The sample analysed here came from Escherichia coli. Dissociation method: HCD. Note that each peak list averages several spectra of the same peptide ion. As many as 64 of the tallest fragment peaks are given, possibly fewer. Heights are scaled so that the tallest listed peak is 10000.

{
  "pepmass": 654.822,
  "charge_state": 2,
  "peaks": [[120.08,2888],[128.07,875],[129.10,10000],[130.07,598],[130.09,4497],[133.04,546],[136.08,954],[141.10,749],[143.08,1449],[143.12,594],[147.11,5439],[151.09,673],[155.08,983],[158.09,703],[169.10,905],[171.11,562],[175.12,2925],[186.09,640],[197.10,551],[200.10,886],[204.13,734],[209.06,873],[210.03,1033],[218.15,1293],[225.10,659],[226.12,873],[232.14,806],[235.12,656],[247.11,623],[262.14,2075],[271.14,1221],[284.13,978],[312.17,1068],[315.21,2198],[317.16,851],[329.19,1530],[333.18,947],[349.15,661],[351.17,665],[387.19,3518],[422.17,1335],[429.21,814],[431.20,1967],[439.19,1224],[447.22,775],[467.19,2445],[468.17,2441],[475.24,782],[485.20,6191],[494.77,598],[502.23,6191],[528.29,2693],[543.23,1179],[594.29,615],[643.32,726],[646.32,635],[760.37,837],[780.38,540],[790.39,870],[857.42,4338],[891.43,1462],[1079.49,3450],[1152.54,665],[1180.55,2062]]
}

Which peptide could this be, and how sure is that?
KTGMTFDAQPGR
Est. probability: 99%
Alternatives: n/a

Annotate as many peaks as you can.
* 175.12 = y1 +R
* 232.14 = y2 +G
* 329.19 = y3 +P
* 528.29 = y5 +AQ
* 643.32 = y6 +D
* 790.39 = y7 +F
* 891.43 = y8 +T
* 1079.49 = y10 +GM
* 1180.55 = y11 +T
* 158.09 = y1-NH3
* 312.17 = y3-NH3
* 387.19 = y7-NH3(2+)
* 120.08 = F immonium

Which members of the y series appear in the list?
y1, y2, y3, y5, y6, y7, y8, y10 and y11.

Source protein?
Uncharacterized oxidoreductase YciK (yciK, P31808), residues 235 to 246.

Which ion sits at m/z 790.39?
The peak at m/z 790.39 is assigned to y7, which represents the last 7 residues (FDAQPGR), charge 1+.